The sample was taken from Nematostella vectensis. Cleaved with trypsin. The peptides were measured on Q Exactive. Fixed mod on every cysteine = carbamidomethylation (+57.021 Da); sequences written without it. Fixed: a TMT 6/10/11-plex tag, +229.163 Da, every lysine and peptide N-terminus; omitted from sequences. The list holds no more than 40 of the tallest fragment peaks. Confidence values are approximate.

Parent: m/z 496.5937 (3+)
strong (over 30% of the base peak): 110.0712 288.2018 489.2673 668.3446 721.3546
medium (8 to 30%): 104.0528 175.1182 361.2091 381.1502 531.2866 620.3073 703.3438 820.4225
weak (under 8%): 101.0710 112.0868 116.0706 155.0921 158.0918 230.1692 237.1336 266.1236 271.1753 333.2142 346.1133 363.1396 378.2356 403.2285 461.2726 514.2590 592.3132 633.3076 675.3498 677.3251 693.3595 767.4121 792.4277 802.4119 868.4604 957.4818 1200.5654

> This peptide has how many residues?
A total of 10 residues.

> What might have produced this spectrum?
MQMTVHQDIR (confident)

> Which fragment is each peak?
m/z 101.0710: immonium Q
m/z 104.0528: immonium M
m/z 110.0712: immonium H
m/z 112.0868: immonium R-NH3
m/z 158.0918: y1-NH3
m/z 175.1182: y1
m/z 230.1692: whole tag
m/z 237.1336: int VH
m/z 266.1236: int HQ
m/z 271.1753: y2-NH3
m/z 288.2018: y2
m/z 333.2142: a1
m/z 361.2091: b1
m/z 381.1502: int HQD
m/z 403.2285: y3
m/z 461.2726: a2
m/z 489.2673: b2
m/z 514.2590: y4-NH3
m/z 531.2866: y4
m/z 592.3132: a3
m/z 620.3073: b3
m/z 668.3446: y5
m/z 693.3595: a4
m/z 703.3438: b4-H2O
m/z 721.3546: b4
m/z 767.4121: y6
m/z 792.4277: a5
m/z 802.4119: b5-H2O
m/z 820.4225: b5
m/z 868.4604: y7
m/z 957.4818: b6
m/z 1200.5654: b8

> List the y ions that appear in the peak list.
y1, y2, y3, y4, y5, y6 and y7.

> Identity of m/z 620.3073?
m/z 620.3073 is b3: the first 3 residues (MQM), charge 1+.

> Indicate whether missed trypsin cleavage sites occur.
Zero missed sites.